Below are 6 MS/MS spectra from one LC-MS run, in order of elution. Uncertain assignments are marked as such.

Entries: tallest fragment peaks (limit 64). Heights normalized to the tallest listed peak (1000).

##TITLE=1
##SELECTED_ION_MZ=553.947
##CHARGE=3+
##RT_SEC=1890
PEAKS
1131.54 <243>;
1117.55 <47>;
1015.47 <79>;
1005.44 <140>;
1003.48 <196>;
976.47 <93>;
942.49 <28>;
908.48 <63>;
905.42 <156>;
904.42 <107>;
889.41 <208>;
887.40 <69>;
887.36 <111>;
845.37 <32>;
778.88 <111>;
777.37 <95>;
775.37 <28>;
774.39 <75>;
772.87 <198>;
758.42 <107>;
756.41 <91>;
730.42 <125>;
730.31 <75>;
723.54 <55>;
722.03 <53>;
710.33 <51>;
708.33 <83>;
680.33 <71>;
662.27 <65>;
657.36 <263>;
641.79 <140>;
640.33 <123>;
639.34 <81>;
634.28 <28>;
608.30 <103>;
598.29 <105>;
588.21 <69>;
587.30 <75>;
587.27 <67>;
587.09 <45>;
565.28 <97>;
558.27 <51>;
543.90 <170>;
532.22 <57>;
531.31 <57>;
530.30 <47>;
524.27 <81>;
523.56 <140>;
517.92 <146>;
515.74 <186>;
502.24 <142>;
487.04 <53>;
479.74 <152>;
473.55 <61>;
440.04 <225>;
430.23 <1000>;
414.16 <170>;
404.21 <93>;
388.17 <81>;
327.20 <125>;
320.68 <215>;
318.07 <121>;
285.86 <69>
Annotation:
430.23,y(4)
657.36,y(6)
1131.54,b(10)
1003.48,b(9)
502.24,b(9)^2
327.20,VQV internal
640.33,y(6)-NH3
904.42,b(8)
756.41,y(7)
639.34,y(6)-H2O
587.30,b(5)
775.37,b(7)
942.49,y(9)
Sequence: IEKDTMGEVQVPADK (confidence 99%)

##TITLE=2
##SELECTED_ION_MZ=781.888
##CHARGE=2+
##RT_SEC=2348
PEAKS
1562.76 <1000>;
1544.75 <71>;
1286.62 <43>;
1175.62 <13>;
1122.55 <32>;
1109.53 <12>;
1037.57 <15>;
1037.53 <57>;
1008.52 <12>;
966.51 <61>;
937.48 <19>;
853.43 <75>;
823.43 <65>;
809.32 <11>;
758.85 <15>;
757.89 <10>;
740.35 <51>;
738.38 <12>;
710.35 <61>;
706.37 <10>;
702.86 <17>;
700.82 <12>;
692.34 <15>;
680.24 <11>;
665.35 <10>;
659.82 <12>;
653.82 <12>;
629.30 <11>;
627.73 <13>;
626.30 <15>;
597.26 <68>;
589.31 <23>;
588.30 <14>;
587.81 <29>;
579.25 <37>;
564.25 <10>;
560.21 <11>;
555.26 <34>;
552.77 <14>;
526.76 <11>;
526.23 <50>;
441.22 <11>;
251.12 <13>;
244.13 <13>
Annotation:
1562.76,p
853.43,y(7)
597.26,b(6)
823.43,b(8)
966.51,y(8)
710.35,b(7)
1037.53,y(9)
740.35,y(6)
526.23,b(5)
1286.62,y(11)-NH3
579.25,b(6)-H2O
555.26,y(4)
1122.55,b(11)
587.81,y(10)^2
937.48,b(9)
702.86,y(12)^2
692.34,b(7)-H2O
626.30,y(5)
552.77,b(11)-H2O^2
738.38,y(13)^2
1008.52,b(10)
441.22,y(3)
Sequence: SATEHAILNANYMK (confidence 99%)

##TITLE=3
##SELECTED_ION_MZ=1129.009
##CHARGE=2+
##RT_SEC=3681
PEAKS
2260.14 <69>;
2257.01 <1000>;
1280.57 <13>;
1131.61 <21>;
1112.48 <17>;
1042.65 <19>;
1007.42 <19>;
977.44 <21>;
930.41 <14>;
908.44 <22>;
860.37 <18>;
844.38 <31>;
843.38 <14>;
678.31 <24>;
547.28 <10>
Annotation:
2257.01,p
678.31,y(5)
908.44,y(16)^2
977.44,y(8)
1007.42,b(17)^2
860.37,b(7)
1280.57,b(11)
Sequence: YYDFLSAYSAVNQGHC(cam)HPK (confidence 90%)

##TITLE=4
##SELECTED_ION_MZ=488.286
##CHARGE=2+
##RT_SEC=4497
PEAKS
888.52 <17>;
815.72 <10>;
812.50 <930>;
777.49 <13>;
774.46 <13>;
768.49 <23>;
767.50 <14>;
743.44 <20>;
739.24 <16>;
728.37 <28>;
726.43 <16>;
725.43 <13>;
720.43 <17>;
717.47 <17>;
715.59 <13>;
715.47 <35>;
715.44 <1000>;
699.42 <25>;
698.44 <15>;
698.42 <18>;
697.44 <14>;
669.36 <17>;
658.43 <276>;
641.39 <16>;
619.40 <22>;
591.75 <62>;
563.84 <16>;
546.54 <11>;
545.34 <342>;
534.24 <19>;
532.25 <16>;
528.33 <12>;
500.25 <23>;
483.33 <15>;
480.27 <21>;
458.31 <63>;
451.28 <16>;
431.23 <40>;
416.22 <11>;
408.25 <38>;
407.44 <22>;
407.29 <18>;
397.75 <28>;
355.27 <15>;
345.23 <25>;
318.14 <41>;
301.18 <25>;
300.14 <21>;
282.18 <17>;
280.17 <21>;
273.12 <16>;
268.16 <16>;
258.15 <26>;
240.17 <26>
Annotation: nothing assigned
Sequence: no reliable match

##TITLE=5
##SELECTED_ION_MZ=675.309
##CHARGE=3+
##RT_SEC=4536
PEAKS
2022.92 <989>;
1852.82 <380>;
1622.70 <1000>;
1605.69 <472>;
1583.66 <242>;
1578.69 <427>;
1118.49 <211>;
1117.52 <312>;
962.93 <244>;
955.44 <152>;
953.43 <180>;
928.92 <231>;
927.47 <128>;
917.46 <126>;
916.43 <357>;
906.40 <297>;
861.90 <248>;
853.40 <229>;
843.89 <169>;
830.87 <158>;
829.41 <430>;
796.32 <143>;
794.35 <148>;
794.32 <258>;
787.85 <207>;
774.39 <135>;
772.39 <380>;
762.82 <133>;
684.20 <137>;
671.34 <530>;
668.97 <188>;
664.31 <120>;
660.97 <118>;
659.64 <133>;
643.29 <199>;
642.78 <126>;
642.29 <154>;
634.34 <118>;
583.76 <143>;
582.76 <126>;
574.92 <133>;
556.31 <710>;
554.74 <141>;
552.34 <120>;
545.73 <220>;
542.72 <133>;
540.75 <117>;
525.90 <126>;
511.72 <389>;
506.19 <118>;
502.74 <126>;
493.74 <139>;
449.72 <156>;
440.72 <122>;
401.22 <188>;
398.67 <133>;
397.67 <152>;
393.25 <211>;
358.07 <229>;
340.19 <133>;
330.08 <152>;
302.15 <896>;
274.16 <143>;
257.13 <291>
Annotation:
671.34,y(11)^2
794.32,y(6)
843.89,y(14)^2
397.67,y(6)^2
664.31,b(12)-NH3^2
Sequence: SYSTDEILHIANEQEM(ox)K (confidence 60%)

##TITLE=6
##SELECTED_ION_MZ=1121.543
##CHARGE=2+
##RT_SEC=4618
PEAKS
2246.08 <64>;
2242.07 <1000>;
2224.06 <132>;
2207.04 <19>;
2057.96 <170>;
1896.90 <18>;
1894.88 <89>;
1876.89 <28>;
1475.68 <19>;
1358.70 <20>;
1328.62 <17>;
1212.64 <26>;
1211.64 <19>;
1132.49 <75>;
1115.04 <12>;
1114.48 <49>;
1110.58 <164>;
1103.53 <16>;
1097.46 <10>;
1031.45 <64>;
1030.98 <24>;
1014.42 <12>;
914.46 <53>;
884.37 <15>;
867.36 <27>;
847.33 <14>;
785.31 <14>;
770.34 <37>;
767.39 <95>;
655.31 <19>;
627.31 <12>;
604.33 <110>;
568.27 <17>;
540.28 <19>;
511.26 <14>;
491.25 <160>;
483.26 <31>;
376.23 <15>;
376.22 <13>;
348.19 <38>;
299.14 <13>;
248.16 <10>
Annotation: nothing assigned
Sequence: no confident match
Several fragments fit a peptide of similar m/z: LAYYGSDNFTPVFYLNGATK, 2+, precursor 1121.04. Ions: b(3) 348.19, y(4) 376.22, b(4) 511.26, b(6) 655.31, b(7) 770.34, b(8) 884.37, b(9) 1031.45, b(10) 1132.49, b(12) 1328.62, b(13) 1475.68

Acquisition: Organism of origin: Flavobacterium johnsoniae. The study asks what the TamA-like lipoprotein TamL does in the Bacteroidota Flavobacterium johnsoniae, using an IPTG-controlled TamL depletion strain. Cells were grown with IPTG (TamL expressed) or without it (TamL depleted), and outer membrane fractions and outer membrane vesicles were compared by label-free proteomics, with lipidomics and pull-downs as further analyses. Experimental condition: medium: CYE medium. Protease for the digest: trypsin. Instrument: timsTOF Pro.